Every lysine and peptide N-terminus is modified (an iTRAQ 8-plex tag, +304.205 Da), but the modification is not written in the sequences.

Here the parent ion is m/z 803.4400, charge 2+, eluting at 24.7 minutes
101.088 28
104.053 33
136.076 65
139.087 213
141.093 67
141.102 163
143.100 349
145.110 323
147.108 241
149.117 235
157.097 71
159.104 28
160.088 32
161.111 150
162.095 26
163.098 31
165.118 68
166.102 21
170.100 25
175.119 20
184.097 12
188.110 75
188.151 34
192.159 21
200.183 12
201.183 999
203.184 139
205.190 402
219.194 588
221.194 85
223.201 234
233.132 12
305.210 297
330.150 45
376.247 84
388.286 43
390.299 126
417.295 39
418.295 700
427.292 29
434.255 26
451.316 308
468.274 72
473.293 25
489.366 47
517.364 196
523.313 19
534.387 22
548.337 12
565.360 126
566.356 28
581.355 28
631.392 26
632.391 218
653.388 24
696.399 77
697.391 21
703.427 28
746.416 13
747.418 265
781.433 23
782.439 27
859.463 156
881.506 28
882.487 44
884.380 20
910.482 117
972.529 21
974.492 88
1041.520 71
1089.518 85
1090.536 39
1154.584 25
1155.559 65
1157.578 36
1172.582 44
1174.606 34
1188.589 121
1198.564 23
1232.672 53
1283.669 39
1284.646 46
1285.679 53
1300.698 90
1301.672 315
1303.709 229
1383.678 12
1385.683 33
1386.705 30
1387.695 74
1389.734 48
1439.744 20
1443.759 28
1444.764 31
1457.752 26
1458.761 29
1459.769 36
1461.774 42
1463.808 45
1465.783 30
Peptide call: LVDDYMNK [high]
Formula: C57[13C]14H116N16[15N]2O21S
Monoisotopic mass: 1604.8694 Da
Mass error: -2.4 ppm
Intensity explained: 32%
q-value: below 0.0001
Protein: S-(hydroxymethyl)glutathione dehydrogenase (A0A3Q1FHK9)
Protein positions: 333-340
Measured neutral mass: 1604.865 Da
Stretches of unproven order: none
Marked peaks:
451.32,y1 +K
565.36,y2 +N
696.40,y3 +M
859.46,y4 +Y
974.49,y5 +D
1089.52,y6 +D
1188.59,y7 +V
418.30,b1 +L
517.36,b2 +V
632.39,b3 +D
747.42,b4 +D
910.48,b5 +Y
1041.52,b6 +M
1155.56,b7 +N
548.34,y2-NH3
390.30,a1
489.37,a2
882.49,a5
104.05,imm M
136.08,imm Y
305.21,whole tag

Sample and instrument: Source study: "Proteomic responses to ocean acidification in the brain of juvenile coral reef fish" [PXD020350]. The biological material was derived from Acanthochromis polyacanthus. Conditions of this sample: material: whole brain; time: juvenile, 5 weeks old; extract: protein, tryptic peptides, SCX fractionated; mixed channels: control and elevated CO2 (short-term, long-term, inter-generational) for sensitive and tolerant parental phenotypes. Proteolytic enzyme: trypsin. These spectra were measured on Q Exactive HF.